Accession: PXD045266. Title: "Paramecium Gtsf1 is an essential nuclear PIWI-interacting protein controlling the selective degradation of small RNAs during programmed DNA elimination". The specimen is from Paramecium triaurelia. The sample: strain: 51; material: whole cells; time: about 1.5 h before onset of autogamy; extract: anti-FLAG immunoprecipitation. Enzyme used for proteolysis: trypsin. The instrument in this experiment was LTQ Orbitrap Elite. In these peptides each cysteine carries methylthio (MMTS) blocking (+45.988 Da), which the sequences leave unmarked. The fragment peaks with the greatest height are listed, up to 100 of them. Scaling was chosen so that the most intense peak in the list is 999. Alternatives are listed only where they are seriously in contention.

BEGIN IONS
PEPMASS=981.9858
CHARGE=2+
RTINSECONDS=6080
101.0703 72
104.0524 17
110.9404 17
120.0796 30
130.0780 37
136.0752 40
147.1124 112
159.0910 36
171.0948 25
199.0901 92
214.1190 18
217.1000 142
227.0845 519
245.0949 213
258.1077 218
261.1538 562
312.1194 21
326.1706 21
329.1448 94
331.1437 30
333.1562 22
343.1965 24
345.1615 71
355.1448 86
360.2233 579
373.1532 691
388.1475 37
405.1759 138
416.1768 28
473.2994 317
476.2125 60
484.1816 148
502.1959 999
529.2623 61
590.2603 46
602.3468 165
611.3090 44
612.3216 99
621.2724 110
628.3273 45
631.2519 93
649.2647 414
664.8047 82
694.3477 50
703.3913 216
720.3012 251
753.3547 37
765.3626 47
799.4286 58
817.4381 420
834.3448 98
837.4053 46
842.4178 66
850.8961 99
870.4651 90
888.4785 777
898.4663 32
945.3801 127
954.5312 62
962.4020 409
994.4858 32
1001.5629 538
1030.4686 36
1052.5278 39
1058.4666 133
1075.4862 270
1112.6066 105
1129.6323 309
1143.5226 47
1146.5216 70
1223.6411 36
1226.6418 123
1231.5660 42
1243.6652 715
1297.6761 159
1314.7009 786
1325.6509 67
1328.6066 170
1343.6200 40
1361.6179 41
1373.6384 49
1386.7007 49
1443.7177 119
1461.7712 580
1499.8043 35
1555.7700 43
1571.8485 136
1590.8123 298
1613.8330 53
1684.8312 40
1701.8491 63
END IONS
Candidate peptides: {"[Delta:H(2)C(2)]-M[Oxidation]AQEFANQLANTEIVNK": "toss-up"}
Neutral mass: 1961.957 Da
Fragment matches:
  101.0703 Q immonium
  104.0524 M immonium
  120.0796 F immonium
  147.1124 y_1
  214.1190 internal VN
  217.1000 a_2
  227.0845 b_2-H2O
  245.0949 b_2
  258.1077 internal QE
  261.1538 y_2
  329.1448 internal AQE
  333.1562 internal FAN
  343.1965 y_3-NH3
  345.1615 a_3
  355.1448 b_3-H2O
  360.2233 y_3
  373.1532 b_3
  405.1759 internal QEF
  416.1768 internal ANTE
  476.2125 internal AQEF
  484.1816 b_4-H2O
  502.1959 b_4
  602.3468 y_5
  621.2724 a_5
  631.2519 b_5-H2O
  649.2647 b_5
  703.3913 y_6
  720.3012 b_6
  799.4286 y_7-H2O
  817.4381 y_7
  834.3448 b_7
  870.4651 y_8-H2O
  888.4785 y_8
  945.3801 b_8-NH3
  962.4020 b_8
  1001.5629 y_9
  1058.4666 b_9-NH3
  1075.4862 b_9
  1146.5216 b_10
  1226.6418 y_11-NH3
  1243.6652 y_11
  1297.6761 y_12-NH3
  1314.7009 y_12
  1361.6179 b_12
  1461.7712 y_13
  1590.8123 y_14
  1701.8491 y_15-NH3